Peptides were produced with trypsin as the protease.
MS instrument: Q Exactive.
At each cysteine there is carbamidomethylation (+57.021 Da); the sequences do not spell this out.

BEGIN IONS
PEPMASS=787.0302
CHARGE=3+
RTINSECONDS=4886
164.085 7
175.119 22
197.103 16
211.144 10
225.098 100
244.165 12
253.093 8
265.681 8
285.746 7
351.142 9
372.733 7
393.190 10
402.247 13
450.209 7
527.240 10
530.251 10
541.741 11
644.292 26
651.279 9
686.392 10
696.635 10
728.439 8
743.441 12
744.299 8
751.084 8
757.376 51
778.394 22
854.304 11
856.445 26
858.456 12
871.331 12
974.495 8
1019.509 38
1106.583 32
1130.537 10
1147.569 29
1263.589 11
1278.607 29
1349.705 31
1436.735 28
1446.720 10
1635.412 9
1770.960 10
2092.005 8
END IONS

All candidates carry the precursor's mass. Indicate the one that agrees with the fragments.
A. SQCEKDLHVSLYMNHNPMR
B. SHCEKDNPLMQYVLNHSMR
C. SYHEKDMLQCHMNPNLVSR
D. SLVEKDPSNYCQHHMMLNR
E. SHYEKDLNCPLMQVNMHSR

(B)

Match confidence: secure, 99%
Fragment annotation:
* 175.119 = y1
* 393.190 = y3
* 530.251 = y4
* 644.292 = y5
* 757.376 = y6
* 856.445 = y7
* 1019.509 = y8
* 1147.569 = y9
* 1278.607 = y10
* 225.098 = b2
* 871.331 = b7
* 1130.537 = y9-NH3
* 854.304 = b7-NH3
* 197.103 = a2
* 211.144 = int PL